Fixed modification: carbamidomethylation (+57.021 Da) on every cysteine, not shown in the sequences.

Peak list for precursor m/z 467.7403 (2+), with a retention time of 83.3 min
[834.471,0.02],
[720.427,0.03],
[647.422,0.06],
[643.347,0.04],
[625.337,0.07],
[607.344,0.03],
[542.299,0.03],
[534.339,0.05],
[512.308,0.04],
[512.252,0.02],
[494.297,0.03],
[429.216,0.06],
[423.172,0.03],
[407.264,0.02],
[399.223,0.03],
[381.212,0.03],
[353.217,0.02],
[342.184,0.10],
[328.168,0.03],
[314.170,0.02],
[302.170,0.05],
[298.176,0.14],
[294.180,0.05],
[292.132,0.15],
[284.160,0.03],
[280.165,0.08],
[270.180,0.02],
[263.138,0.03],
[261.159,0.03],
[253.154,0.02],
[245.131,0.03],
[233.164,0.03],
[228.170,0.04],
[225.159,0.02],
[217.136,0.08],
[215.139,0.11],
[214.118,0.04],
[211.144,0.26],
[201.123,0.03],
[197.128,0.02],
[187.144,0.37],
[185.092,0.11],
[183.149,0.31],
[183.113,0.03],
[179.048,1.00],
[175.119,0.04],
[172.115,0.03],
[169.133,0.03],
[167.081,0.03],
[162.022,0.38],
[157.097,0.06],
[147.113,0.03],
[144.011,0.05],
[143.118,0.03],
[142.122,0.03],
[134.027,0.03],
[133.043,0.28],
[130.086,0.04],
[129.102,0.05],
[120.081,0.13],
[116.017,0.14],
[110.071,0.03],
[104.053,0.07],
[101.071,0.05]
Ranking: {"TLSPIMIC": "secure"}
Formula: C40H71N9O12S2
Monoisotopic mass: 933.4664 Da
Precursor mass error: -0.3 ppm
Observed mass: 933.466 Da
Stretches of unproven order: T1-L2
Fragment ions:
imm M 104.053
imm C(cam) 133.043
y1 179.048
a2 187.144
b2-18 197.128
b2 215.139
internal LSP-18 280.165
b3-18 284.160
y2 292.132
internal LSP 298.176
b3 302.170
internal PIM 342.184
b4-18 381.212
b4 399.223
y3 423.172
internal SPIM 429.216
b5-18 494.297
b5 512.308
b6-18 625.337
b6 643.347

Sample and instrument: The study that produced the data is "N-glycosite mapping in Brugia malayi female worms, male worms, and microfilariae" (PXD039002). This one is from Brugia malayi. Sample conditions: material: microfilariae; time: microfilariae; treatment: PNGase F deglycosylation in 18O water; extract: total tryptic peptides (no enrichment). Digestion: trypsin. Measured on Q Exactive (HCD).